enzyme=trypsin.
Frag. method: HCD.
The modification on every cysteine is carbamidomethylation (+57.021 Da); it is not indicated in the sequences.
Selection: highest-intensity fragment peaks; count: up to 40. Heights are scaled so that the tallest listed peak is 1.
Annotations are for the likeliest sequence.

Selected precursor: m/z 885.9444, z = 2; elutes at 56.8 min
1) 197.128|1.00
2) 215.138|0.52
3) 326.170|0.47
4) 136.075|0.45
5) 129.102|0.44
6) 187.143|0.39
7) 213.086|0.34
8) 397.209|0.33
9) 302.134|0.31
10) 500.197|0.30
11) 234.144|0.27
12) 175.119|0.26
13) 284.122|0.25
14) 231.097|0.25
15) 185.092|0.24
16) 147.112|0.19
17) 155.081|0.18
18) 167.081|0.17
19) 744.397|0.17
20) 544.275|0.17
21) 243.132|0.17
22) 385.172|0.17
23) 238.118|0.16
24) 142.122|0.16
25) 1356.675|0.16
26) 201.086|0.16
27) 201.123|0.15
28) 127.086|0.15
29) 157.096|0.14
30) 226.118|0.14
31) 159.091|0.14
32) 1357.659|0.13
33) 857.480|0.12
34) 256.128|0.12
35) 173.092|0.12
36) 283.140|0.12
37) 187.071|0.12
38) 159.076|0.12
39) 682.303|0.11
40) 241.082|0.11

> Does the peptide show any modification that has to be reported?
None to report.

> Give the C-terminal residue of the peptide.
K (lysine).

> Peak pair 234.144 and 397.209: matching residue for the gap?
The interval measures 163.065 and matches tyrosine (Y), residue mass 163.063.

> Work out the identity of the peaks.
147.112 is y1 +K, 234.144 is y2 +S, 397.209 is y3 +Y, 544.275 is y4 +F, 744.397 is y6 +SL, 857.480 is y7 +L, 1356.675 is y12, 215.138 is b2 +IT, 129.102 is y1-H2O, 197.128 is b2-H2O, 326.170 is b3-H2O, 187.143 is a2, 157.096 is internal PS-CO, 159.076 is internal SA, 167.081 is internal PS-H2O, 173.092 is internal EA-CO, 185.092 is internal PS, 201.086 is internal EA, 201.123 is internal LS, 213.086 is internal TE-H2O, 231.097 is internal TE, 238.118 is internal APS-H2O, 256.128 is internal APS, 284.122 is internal TEA-H2O, 302.134 is internal TEA, 385.172 is internal EAPS, 500.197 is internal PSAED, 136.075 is imm(Y)

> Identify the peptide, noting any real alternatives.
ITEAPSAEDLSLFYSK
Chance of being right: 0.99

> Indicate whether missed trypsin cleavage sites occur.
No missed sites.

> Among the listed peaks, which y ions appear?
y1, y2, y3, y4, y6, y7 and y12.

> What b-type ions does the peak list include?
b2.